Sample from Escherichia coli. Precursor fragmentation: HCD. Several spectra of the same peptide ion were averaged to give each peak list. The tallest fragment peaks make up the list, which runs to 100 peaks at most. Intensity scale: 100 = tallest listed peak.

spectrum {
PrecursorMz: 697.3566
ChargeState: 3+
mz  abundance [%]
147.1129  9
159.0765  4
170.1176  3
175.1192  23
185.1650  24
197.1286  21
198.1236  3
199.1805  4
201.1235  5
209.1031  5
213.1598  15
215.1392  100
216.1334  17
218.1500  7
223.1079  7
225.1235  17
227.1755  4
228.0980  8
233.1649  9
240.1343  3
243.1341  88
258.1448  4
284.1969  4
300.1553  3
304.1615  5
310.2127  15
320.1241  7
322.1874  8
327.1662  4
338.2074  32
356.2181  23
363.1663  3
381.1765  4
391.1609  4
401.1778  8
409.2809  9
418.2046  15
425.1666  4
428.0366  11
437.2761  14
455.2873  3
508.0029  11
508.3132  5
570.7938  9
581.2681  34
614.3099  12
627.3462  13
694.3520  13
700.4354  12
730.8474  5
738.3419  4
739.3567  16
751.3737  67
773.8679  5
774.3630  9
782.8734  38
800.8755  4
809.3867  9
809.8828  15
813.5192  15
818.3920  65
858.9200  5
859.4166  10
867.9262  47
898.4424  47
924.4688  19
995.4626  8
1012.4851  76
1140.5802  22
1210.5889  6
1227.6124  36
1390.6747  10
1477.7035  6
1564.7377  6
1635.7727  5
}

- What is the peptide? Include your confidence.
  ELIVASSYSKNFGLYNER (99%)

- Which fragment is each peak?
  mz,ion
215.14,a2
243.13,b2
1012.49,y8
751.37,y6
818.39,y14²⁺
867.93,y15²⁺
898.44,y7
782.87,y13²⁺
1227.61,y10
581.27,y4
338.21,b3-H2O
185.17,IV-CO internal
356.22,b3
175.12,y1
1140.58,y9
924.47,y16²⁺
225.12,b2-H2O
216.13,SK internal
739.36,y12²⁺
213.16,IV internal
809.88,y14-NH3²⁺
418.20,y3
437.28,b4-H2O
694.35,y5
614.31,y10²⁺
859.42,y15-NH3²⁺
1390.67,y11
774.36,y13-NH3²⁺
570.79,y9²⁺
809.39,y14-H2O²⁺
401.18,y3-NH3
995.46,y8-NH3
1477.70,y12
1564.74,y13
1210.59,y10-NH3
304.16,y2
730.85,y12-NH3²⁺
858.92,y15-H2O²⁺
773.87,y13-H2O²⁺
508.31,b5-H2O
1635.77,y14
258.14,VAS internal
199.18,LI-CO internal
284.20,IVA internal
227.18,LI internal
159.08,AS internal
425.17,SSYS internal
198.12,SK-H2O internal
455.29,b4
240.13,VAS-H2O internal

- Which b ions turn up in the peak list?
  b2, b3 and b4.

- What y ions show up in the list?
  y1, y2, y3, y4, y5, y6, y7, y8, y9, y10, y11, y12, y13, y14, y15 and y16.